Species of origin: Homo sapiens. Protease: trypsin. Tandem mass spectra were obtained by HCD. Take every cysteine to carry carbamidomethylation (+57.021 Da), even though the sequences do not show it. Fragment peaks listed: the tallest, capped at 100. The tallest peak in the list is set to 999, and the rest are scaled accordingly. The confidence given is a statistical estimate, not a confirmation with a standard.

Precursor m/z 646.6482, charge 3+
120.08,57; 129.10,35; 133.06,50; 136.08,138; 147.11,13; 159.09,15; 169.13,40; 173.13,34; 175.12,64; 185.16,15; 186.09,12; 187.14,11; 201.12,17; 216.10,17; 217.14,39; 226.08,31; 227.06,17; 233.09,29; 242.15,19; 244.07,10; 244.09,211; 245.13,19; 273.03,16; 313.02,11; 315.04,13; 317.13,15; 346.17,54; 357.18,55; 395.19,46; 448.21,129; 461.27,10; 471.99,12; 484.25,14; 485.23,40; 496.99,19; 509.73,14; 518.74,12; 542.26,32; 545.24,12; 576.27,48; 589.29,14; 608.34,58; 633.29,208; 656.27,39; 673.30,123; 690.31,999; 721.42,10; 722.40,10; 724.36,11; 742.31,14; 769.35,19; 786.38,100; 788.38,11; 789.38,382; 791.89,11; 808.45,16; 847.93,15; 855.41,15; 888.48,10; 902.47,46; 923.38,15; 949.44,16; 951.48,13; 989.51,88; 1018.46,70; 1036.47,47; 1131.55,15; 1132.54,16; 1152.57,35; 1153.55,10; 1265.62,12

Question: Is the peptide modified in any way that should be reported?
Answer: The answer is no.

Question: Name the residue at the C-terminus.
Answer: Arginine [R].

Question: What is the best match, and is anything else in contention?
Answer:
#1 DQLQGMLYSLVGGQGSER [99%]

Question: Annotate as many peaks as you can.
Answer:
imm Y: 136.08
internal SL-CO: 173.13
y1+: 175.12
internal QG: 186.09
internal SL: 201.12
a2+: 216.10
internal ML-CO: 217.14
b2-H2O+: 226.08
b2-NH3+: 227.06
internal QL: 242.15
b2+: 244.09
internal ML: 245.13
internal QGM: 317.13
b3+: 357.18
y8++: 395.19
y4+: 448.21
b4+: 485.23
b5+: 542.26
y5+: 576.27
y6+: 633.29
b6-NH3+: 656.27
b6+: 673.30
y7+: 690.31
b7-NH3+: 769.35
b7+: 786.38
y8+: 789.38
y16++: 847.93
y9+: 902.47
b8+: 949.44
y10+: 989.51
b9-H2O+: 1018.46
b9+: 1036.47
b10-H2O+: 1131.55
b10-NH3+: 1132.54
y11+: 1152.57